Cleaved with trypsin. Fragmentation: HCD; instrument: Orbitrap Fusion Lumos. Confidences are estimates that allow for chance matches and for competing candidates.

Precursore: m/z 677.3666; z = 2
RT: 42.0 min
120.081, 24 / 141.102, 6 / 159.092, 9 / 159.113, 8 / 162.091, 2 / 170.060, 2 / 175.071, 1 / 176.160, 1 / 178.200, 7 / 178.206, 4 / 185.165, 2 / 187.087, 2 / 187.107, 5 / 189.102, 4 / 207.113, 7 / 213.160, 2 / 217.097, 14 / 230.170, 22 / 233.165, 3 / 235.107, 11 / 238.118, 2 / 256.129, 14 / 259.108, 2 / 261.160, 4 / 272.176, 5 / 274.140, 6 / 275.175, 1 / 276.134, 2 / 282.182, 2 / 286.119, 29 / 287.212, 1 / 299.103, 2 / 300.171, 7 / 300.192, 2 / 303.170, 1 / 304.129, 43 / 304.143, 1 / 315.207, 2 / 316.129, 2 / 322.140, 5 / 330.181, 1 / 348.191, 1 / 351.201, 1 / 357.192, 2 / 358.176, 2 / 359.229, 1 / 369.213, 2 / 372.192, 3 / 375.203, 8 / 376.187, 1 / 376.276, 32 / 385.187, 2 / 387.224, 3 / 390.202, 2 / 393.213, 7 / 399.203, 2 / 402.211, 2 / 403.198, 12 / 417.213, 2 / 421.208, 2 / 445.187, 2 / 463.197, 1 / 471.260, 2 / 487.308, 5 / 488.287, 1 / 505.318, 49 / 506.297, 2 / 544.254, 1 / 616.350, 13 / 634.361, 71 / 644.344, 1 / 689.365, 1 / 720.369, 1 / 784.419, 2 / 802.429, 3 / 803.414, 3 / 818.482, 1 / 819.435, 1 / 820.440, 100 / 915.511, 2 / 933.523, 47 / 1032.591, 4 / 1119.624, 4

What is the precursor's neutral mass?
It comes to 1352.719 Da, via (m/z − 1.00728) × 2.

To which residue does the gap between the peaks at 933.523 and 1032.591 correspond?
The distance between the peaks is 99.068, which fits the residue mass of valine (V), 99.068.

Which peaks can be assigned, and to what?
120.08 [F immonium]; 159.09 [W immonium]; 159.11 [int SV-CO]; 175.07 [int SS]; 185.17 [int VL-CO]; 187.11 [int SV]; 207.11 [a2]; 213.16 [int VL]; 217.10 [b2-H2O]; 230.17 [tag ion]; 235.11 [b2]; 256.13 [int SSV-H2O]; 272.18 [int LW-CO]; 274.14 [int SSV]; 282.18 [int SVL-H2O]; 300.17 [int LW]; 300.19 [int SVL]; 304.13 [b3-H2O]; 316.13 [int WE]; 322.14 [b3]; 376.28 [y1]; 387.22 [int SSVL]; 393.21 [a4]; 402.21 [y4-NH3^2]; 403.20 [b4-H2O]; 421.21 [b4]; 487.31 [y2-H2O]; 488.29 [y2-NH3]; 505.32 [y2]; 616.35 [y3-H2O]; 634.36 [y3]; 720.37 [b6]; 802.43 [y4-H2O]; 803.41 [y4-NH3]; 820.44 [y4]; 915.51 [y5-H2O]; 933.52 [y5]; 1032.59 [y6]; 1119.62 [y7]

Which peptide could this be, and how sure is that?
FSSVLWEEK[TMT6plex], confident, 99%